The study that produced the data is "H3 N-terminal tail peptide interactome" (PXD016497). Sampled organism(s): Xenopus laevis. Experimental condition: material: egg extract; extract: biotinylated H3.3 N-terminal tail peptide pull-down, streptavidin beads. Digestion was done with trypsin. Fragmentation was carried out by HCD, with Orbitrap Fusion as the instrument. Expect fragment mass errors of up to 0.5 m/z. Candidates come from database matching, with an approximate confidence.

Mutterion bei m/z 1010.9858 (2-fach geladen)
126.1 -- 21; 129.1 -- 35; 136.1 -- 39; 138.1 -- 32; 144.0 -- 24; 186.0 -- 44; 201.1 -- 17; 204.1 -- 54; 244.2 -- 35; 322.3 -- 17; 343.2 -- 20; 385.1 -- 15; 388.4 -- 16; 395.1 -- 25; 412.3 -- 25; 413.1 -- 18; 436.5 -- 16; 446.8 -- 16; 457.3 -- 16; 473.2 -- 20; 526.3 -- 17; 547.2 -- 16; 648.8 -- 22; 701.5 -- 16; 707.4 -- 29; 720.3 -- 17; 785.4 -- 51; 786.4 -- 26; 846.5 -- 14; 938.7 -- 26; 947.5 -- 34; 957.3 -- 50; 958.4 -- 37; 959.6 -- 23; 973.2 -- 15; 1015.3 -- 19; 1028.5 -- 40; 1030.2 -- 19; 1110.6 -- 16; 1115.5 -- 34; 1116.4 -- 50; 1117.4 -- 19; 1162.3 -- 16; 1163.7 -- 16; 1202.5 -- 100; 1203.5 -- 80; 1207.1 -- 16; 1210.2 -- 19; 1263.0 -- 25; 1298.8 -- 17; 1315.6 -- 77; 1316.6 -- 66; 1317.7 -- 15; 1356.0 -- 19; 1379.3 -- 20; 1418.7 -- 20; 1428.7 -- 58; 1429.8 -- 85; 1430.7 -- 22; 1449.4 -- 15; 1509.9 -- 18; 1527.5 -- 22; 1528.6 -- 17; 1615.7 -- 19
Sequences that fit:
1. GADYSVLLSSAGDSFTQFR, secure, 99%
Calculated mass: 2019.9538 Da
Precursor error: +1.6 ppm
Matched intensity: 40%
Source protein: Apoptosis, caspase activation inhibitor L homeolog (aven.L, A1L2J7)
Location: 103-121
Species: Xenopus laevis
Measured neutral mass: 2019.957 Da
Identified fragments: b2 = 129.1; Imm-Y = 136.1; b3 = 244.2; y2 = 322.3; y6 = 785.4; y6 iso1 = 786.4; y8 = 957.3; y8 iso1 = 958.4; y9 = 1028.5; y10 = 1115.5; y11 = 1202.5; y11 iso1 = 1203.5; y12 = 1315.6; y12 iso1 = 1316.6; y13 = 1428.7